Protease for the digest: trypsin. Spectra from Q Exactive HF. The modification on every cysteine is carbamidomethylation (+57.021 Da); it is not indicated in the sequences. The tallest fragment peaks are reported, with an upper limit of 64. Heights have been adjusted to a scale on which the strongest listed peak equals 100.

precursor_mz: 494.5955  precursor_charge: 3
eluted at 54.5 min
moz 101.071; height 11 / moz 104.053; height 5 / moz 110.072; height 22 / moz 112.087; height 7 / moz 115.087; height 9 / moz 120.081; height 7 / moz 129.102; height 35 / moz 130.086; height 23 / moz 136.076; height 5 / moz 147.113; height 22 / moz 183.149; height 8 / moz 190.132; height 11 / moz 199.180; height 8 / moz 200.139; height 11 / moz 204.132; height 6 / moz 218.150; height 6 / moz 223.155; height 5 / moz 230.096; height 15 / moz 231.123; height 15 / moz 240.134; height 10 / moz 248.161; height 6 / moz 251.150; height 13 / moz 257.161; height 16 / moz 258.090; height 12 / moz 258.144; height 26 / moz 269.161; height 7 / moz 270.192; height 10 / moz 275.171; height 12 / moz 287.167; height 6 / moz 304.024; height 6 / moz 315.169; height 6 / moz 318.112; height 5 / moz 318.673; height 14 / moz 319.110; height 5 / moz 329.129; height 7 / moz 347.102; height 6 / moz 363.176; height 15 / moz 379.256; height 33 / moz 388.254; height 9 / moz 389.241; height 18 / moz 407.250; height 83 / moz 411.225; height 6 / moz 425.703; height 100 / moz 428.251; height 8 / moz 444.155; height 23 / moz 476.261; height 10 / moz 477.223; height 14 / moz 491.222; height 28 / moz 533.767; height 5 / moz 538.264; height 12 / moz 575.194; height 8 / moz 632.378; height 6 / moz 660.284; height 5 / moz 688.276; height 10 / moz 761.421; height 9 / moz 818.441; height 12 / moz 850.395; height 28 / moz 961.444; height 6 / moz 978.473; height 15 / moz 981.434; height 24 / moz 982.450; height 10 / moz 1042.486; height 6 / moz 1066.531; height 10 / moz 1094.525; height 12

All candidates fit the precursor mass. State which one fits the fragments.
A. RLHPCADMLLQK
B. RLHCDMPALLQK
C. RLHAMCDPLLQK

(A)

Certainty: secure, 99%
Fragment assignments:
ion	m/z
y1 +K	147.113
y2 +Q	275.171
y3 +L	388.254
y5 +ML	632.378
y7 +AD	818.441
y8 +C	978.473
y9^2 +P	538.264
b2 +RL	270.192
b3 +H	407.250
b3^2	204.132
b7	850.395
b7^2	425.703
b8 +M	981.434
b8^2	491.222
b9 +L	1094.525
y1-18	129.102
y1-17	130.086
y2-18	257.161
y2-17	258.144
y8-17	961.444
b3-18	389.241
a3	379.256
a9	1066.531
int(LH-28)	223.155
int(PC-28)	230.096
int(LH)	251.150
int(PC)	258.090
int(ADM)	318.112
int(PCA)	329.129
int(CAD)	347.102
int(PCAD)	444.155
int(PCADM)	575.194
int(PCADML)	688.276
imm(Q)	101.071
imm(M)	104.053
imm(H)	110.072
imm(R-17)	112.087